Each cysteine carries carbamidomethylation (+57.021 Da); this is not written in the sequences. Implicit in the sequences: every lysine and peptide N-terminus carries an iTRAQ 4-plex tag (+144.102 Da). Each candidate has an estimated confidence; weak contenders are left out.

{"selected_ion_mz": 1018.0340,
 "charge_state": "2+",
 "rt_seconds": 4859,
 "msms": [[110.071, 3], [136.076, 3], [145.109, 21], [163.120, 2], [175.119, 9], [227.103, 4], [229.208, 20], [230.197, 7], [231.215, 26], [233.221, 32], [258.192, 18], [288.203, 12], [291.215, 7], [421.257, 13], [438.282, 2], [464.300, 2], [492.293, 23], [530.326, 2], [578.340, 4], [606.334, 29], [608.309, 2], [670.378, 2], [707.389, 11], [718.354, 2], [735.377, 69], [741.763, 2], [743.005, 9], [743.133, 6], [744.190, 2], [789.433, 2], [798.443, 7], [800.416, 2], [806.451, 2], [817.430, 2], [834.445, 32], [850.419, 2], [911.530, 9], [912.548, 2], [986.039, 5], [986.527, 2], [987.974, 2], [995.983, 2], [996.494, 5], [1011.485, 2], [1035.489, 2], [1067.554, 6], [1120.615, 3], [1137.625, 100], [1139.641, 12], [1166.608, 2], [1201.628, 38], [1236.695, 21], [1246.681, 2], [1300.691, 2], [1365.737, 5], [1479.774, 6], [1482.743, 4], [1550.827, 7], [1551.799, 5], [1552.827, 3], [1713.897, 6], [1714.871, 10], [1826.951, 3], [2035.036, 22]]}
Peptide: LYANEVPEIAGGM(ox)LEIR (near certain)
Monoisotopic mass: 2034.0578 Da | Mass error: -2.1 ppm | Matched intensity: 65% | Cleavages seen: 9 of 16 | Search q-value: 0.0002 | Measured neutral mass: 2034.053 Da
Annotation: 1137.63 -> y11-CH4SO+; 735.38 -> b5+; 1201.63 -> y11+; 834.45 -> b6+; 606.33 -> b4+; 492.29 -> b3+; 145.11 -> intact tag; 1236.70 -> y12-CH4SO+; 258.19 -> b1+; 421.26 -> b2+; 288.20 -> y2+; 175.12 -> y1+; 911.53 -> y9-CH4SO+; 230.20 -> a1+; 798.44 -> y8-CH4SO+; 1479.77 -> y14-CH4SO+; 1365.74 -> y13-CH4SO+; 986.04 -> precursor-CH4SO++; 578.34 -> a4+; 136.08 -> imm Y; 817.43 -> b6-NH3+; 1300.69 -> y12+; 530.33 -> y4+; 806.45 -> a6+; 464.30 -> a3+; 718.35 -> b5-NH3+

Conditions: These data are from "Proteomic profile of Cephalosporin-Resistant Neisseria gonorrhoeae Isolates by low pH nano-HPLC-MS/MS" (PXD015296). This sample is of Neisseria gonorrhoeae origin. Experimental condition: material: cells; medium: GC agar; time: 20 h growth; extract: whole-cell lysate, tryptic peptides; itraq channels: reference strain ATCC 49226 (114) and three cephalosporin-resistant clinical isolates (115, 116, 117). Cleavage enzyme: trypsin. Run on Q Exactive.